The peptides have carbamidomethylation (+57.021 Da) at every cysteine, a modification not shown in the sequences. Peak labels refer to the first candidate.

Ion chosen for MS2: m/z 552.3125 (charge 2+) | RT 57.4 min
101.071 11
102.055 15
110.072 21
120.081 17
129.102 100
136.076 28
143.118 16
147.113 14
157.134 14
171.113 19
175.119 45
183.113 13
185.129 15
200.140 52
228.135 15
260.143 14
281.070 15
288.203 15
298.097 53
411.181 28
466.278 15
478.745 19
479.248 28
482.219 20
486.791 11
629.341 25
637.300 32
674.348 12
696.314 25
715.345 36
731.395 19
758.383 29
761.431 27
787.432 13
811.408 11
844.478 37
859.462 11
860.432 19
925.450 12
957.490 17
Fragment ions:
- 147.113: y1 +K
- 731.395: y6
- 844.478: y7 +I
- 486.791: y8++ +K
- 260.143: b2 +MK
- 129.102: y1-H2O
- 101.071: immonium Q
- 102.055: immonium E
Possible sequences:
  MKIELDQVK - 90%
Theoretical neutral mass: 1102.6056 Da
Precursor mass error: +4.4 ppm
Matched intensity: 23%
Taxon: Mus musculus
Measured neutral mass: 1102.610 Da
Order not fixed by the main ion series: E4-V8
Further peaks fit a co-eluting peptide: CHLAVDPTEYYKR (3+, m/z 551.27): y1 175.119, b2 298.097, b3 411.181, y3 466.278, b4 482.219, y4 629.341, b6 696.314, y5 758.383

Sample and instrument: The sample was sourced from Mus musculus. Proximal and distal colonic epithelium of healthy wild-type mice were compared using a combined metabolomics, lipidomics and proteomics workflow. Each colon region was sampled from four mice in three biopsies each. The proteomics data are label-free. Experimental condition: genotype: wild type; health: healthy. Proteolysis was carried out with trypsin. Precursors were fragmented using HCD; instrument: Q Exactive HF-X.